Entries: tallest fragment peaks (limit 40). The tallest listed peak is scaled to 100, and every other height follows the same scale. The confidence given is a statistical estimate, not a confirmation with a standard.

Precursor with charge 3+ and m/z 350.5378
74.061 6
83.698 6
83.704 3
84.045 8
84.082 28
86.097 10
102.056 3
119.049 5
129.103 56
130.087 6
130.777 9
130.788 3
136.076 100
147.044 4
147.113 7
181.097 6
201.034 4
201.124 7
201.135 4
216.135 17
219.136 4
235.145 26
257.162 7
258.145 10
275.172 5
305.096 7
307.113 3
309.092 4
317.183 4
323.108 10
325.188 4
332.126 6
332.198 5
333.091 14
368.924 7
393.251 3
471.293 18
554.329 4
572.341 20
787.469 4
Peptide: YVSKTPVQK
Posterior probability: 99%
PTMs: none
Monoisotopic mass: 1048.5917 Da
Intensity explained: 72%
Cleavages seen: 5 of 8
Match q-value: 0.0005
Observed mass: 1048.592 Da
Peak labels: 147.113 y(1)+ | 74.061 y(1)++ | 275.172 y(2)+ | 471.293 y(4)+ | 572.341 y(5)+ | 787.469 y(7)+ | 129.103 y(1)-H2O+ | 130.087 y(1)-NH3+ | 257.162 y(2)-H2O+ | 258.145 y(2)-NH3+ | 554.329 y(5)-H2O+ | 235.145 a(2)+ | 216.135 int(SK) | 317.183 int(SKT) | 325.188 int(PVQ) | 84.045 imm. Q-NH3 | 84.082 imm. K-NH3 | 136.076 imm. Y

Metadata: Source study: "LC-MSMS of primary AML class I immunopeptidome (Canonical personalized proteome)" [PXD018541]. The analysed material came from Homo sapiens. Experimental condition: material: leukemic blasts; clinical group: acute myeloid leukemia; extract: MHC class I peptides. There was no protease digestion in this experiment. Instrument = Q Exactive HF.